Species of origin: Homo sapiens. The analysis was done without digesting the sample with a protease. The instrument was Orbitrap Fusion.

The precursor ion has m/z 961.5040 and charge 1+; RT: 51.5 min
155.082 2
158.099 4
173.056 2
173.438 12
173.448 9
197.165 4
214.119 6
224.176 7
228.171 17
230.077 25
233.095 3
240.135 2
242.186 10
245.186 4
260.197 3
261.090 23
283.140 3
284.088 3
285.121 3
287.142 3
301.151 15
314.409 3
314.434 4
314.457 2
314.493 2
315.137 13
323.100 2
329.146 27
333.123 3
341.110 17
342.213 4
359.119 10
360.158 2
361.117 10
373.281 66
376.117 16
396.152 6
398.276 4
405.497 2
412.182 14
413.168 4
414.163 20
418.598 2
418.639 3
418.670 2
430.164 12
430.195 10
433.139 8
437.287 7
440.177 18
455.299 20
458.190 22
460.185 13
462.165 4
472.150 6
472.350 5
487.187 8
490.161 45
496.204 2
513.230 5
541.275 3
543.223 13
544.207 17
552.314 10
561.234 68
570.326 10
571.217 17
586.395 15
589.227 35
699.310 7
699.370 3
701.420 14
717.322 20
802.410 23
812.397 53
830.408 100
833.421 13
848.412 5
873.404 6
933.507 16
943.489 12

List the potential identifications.
MEDGGVKLL [confident, 99%]

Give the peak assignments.
b8 = 830.408 | a6 = 561.234 | y3 = 373.281 | b8-18 = 812.397 | b5 = 490.161 | b6 = 589.227 | int. DGGV = 329.146 | int. DGG = 230.077 | a8 = 802.410 | b2 = 261.090 | b7 = 717.322 | int. VK = 228.171 | b6-18 = 571.217 | b3 = 376.117 | y6 = 586.395 | y7 = 701.420 | parent-18 = 943.489 | int. KL = 242.186 | int. EDGG = 359.119 | b4 = 433.139 | b7-18 = 699.310 | b5-18 = 472.150 | int. GGV = 214.119 | y4 = 472.350 | a5 = 462.165 | int. GVKL = 398.276 | int. GGVK = 342.213 | y2 = 245.186 | a2 = 233.095 | int. DG = 173.056